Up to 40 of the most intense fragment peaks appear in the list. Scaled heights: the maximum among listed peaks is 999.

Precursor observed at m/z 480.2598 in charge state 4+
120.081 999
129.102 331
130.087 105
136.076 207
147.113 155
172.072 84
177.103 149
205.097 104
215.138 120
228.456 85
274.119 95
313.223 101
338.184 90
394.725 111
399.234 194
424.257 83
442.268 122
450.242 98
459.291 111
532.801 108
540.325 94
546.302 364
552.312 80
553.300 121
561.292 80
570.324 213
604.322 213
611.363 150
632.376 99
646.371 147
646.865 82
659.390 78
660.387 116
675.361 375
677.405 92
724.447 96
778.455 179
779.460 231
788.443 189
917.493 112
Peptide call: KALEQLNGFELAGRPM[Oxidation]K (99%)
Precursor error: -2.1 ppm; Bonds covered: 9 of 16; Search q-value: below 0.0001; Protein: RNA-binding protein 39 (RBM39, Q14498); Neutral mass: 1917.010 Da; Residues whose order the peaks leave open: K1-L3, L6-N7, G8-F9, G13-M16
What each peak is: 120.081: immonium F; 675.361: y6+; 129.102: y1-H2O+; 570.324: b5+; 604.322: y5+; 399.234: b7++; 788.443: y7+; 147.113: y1+; 611.363: y6-CH4SO+; 177.103: GF-CO internal; 442.268: b4+; 553.300: b5-NH3+; 917.493: y8+; 394.725: y7++; 130.087: y1-NH3+; 205.097: GF internal; 313.223: b3+; 450.242: y12+++; 724.447: y7-CH4SO+; 540.325: y5-CH4SO+; 338.184: y6++; 172.072: NG internal; 424.257: b4-H2O+; 552.312: b5-H2O+; 561.292: y10++
Looks chimeric with: REIFITFRVQK, charge 3, m/z 479.62; its peaks: 546.302: b4+; 659.390: b5+; 677.405: y5+; 778.455: y6+

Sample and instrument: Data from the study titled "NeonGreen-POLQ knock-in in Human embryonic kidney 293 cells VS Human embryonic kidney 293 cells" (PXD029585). Sample origin: Homo sapiens. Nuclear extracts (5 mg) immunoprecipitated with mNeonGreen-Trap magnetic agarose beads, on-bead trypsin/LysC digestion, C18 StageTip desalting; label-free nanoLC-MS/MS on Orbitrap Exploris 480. Conditions of this sample: strain: HEK-293T; material: nuclear extract; extract: mNeonGreen-Trap immunoprecipitation. The proteins were cleaved with trypsin. Precursors were fragmented using HCD; instrument: Orbitrap Exploris 480.